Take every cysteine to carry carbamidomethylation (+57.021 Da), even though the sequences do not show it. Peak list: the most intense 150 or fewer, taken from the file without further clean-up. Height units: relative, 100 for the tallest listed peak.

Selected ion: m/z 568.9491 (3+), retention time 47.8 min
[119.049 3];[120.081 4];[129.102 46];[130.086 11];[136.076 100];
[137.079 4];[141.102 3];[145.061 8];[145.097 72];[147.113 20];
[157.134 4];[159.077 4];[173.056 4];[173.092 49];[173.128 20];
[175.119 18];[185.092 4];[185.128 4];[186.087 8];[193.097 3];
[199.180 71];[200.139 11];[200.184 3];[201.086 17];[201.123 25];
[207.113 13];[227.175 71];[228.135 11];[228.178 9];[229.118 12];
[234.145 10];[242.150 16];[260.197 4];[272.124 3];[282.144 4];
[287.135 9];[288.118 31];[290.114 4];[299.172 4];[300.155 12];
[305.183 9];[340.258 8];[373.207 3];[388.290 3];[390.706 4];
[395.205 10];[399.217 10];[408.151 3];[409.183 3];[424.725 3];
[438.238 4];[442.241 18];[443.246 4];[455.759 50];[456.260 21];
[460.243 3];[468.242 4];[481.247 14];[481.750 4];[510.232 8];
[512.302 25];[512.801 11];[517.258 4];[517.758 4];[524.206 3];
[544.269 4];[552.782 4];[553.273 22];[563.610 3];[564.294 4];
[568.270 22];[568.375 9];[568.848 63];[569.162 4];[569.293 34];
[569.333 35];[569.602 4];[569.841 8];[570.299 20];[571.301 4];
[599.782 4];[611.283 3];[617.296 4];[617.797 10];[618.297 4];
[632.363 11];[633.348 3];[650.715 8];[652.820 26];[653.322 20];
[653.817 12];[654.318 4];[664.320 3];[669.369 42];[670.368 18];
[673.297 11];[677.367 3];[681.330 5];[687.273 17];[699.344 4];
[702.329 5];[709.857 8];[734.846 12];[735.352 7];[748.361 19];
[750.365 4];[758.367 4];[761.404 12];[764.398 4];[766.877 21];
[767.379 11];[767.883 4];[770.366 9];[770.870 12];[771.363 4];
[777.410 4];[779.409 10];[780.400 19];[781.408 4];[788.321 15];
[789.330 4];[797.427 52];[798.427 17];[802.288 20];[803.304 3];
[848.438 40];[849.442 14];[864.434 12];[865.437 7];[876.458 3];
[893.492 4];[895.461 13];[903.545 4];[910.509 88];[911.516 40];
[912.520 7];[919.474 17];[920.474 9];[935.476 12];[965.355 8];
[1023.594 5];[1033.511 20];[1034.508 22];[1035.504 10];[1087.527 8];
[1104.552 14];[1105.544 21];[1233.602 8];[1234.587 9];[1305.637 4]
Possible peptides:
1. TAN[Deamidated]LAEANASEEDKIK (probable)
2. TANLAEAN[Deamidated]ASEEDKIK (unlikely)
Mods: deamidation on N3; Calculated mass: 1703.8214 Da; Backbone bonds with an ion: 13 of 15; Protein: E3 ubiquitin-protein ligase RBBP6 (RBBP6, Q7Z6E9); Protein positions: 117-132; Taxon: Homo sapiens; Measured neutral mass: 1703.825 Da; Order taken from the database: T1-A2, E12-D13
Annotated peaks for the first candidate: a2 145.097, b2 173.092, y1-H2O 129.102, y7 848.438, b3 288.118, y12²⁺ 652.820, y9 isotope 1034.508, y14²⁺ 766.877, y1 147.113, y12²⁺ isotope 653.322, y9 1033.511, y8 919.474, y10 1104.552, y7 isotope 849.442, int. AN[Deamidated]L 300.155, b15-H2O²⁺ 770.870, y6 761.404, y5 632.363, y14²⁺ isotope 767.379, y1-NH3 130.086, y9 2nd isotope 1035.504, y8 isotope 920.474, y11 1233.602, y10-NH3 1087.527, y9²⁺ isotope 517.758, y9²⁺ 517.258, y14²⁺ 2nd isotope 767.883, y14-NH3²⁺ 758.367, y2 260.197, y10-NH3²⁺ 544.269, y10²⁺ 552.782, y11²⁺ 617.296, y3 388.290, int. AEA 272.124, y8²⁺ 460.243, y7²⁺ 424.725

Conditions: The biological source of the sample is Homo sapiens. The sample: strain: HEK293T; material: cells. The protein sample was treated with trypsin for digestion. Fragmentation used: HCD.